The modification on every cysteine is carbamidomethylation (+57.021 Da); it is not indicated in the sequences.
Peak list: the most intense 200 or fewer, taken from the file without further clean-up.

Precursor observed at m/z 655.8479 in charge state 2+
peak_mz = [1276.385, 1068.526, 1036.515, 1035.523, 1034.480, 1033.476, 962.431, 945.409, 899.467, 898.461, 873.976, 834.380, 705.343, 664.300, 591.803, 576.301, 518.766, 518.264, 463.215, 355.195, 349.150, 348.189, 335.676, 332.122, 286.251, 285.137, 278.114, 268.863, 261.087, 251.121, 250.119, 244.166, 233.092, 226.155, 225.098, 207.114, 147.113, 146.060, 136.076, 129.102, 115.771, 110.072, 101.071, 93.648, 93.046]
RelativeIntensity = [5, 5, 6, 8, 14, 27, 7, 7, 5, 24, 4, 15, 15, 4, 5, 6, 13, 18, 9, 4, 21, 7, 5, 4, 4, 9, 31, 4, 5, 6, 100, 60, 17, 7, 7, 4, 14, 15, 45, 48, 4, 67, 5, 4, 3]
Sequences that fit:
1. KFHSLYYQPK (high, 99%)
Calculated monoisotopic mass: 1309.6819 Da
Precursor error: -0.5 ppm
Cleavages seen: 5 of 9
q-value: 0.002
Protein match: Zinc protease PqqE (pqqE, O25656)
Protein positions: 206-215
Species: Helicobacter pylori
Order not shown by the fragments: S4-Q8
Assigned peaks:
  101.071 Imm-Q
  110.072 Imm-H
  129.102 y1-H2O
  136.076 Imm-Y
  147.113 y1
  226.155 y2-H2O
  244.166 y2
  355.195 y3-NH3
  518.264 y8++
  518.766 y8++ 13C
  591.803 y9++
  898.461 y7
  899.467 y7 13C
  1035.523 y8
Apparently also in the isolation window: NYAQEELDSNK (2+), giving b2 278.114, y3 348.189, b3 349.150, y4 463.215, y5 576.301, y6 705.343, y7 834.380, y9 1033.476

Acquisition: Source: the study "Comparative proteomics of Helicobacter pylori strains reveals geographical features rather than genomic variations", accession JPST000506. Recorded for this sample: organism: Helicobacter pylori. Protein cleavage by trypsin.